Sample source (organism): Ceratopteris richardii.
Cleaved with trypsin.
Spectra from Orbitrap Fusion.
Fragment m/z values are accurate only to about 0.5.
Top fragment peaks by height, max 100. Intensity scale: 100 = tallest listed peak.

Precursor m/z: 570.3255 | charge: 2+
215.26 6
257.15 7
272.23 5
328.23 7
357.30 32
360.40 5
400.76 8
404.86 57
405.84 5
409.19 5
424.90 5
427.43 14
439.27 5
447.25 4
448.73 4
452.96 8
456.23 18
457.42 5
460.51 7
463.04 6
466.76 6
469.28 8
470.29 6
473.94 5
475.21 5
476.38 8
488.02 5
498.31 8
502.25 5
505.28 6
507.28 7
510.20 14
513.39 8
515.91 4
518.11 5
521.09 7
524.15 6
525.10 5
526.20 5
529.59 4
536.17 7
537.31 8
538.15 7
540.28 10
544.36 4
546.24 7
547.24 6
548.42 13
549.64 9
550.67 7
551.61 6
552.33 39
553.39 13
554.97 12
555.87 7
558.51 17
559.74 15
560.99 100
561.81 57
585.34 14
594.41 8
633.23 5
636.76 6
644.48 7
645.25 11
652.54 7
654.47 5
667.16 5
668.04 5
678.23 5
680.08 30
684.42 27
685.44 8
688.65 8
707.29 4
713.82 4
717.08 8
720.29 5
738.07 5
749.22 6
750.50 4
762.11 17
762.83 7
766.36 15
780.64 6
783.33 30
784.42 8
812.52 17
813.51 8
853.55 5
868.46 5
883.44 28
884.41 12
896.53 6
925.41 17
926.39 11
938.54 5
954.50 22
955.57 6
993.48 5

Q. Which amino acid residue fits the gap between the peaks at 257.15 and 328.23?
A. The peaks are 71.08 apart, matching alanine (A) with residue mass 71.04.

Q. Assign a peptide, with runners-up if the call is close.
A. NAAAQVEVPLK
How sure: secure, 99%

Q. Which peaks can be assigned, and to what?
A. 357.30 = y3, 585.34 = y5, 812.52 = y7, 883.44 = y8, 954.50 = y9, 513.39 = y10++, 257.15 = b3, 328.23 = b4, 783.33 = b8, 993.48 = b10, 537.31 = b6-H2O, 766.36 = b8-NH3, 456.23 = y4 or b5, 684.42 = y6 or b7, 560.99 = parent-H2O++, 784.42 = b8 13C, 813.51 = y7 13C, 884.41 = y8 13C, 955.57 = y9 13C

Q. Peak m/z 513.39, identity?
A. Ion y10++ is the peak at m/z 513.39: the last 10 residues (AAAQVEVPLK), charge 2+.

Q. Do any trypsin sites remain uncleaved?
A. Missed sites: 0.

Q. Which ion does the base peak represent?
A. m/z 560.99 is assigned as parent-H2O++, that is, the whole peptide after loss of water.

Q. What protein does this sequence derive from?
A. Cystathionine beta-lyase, chloroplastic (KP509_12G044700, A0A8T2TIM7), residues 50 to 60.